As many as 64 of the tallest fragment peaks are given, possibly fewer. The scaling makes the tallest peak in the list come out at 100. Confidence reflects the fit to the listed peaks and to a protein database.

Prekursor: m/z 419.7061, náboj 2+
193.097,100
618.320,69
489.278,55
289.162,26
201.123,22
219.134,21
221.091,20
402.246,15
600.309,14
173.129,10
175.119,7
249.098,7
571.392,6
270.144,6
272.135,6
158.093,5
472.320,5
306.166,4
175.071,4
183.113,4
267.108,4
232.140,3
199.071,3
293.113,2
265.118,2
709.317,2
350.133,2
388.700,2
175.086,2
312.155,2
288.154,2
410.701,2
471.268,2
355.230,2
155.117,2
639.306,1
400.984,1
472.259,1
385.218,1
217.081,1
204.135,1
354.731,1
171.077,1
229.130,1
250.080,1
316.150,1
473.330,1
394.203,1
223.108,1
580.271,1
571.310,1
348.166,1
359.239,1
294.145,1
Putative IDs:
* GYESLGGR: confident, 99%
Modifications: none
Mass error: -0.5 ppm
Matched intensity: 80%
Bonds covered: 6 of 7
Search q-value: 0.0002
Protein's organism: Aquifex aeolicus
Neutral mass: 837.398 Da
Order not fixed by the main ion series: G1-Y2
Assignments:
  158.093 y1-NH3
  173.129 int(SL-CO)
  175.119 y1
  183.113 int(SL-H2O)
  193.097 a2
  199.071 int(ES-H2O)
  201.123 int(SL)
  217.081 int(ES)
  221.091 b2
  232.140 y2
  265.118 int(YE-CO)
  272.135 y3-NH3
  289.162 y3
  293.113 int(YE)
  350.133 b3
  385.218 y4-NH3
  402.246 y4
  410.701 prec-H2O++
  471.268 y5-H2O
  489.278 y5
  600.309 y6-H2O
  618.320 y6

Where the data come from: The sample was obtained from Aquifex aeolicus. Sample details: strain: VF5; material: cells; medium: SME mineral medium with H2/CO2 and thiosulfate; time: late exponential phase; extract: soluble fraction. Protein cleavage by trypsin. Mass spectrometer: Q Exactive. Fragmentation method: HCD.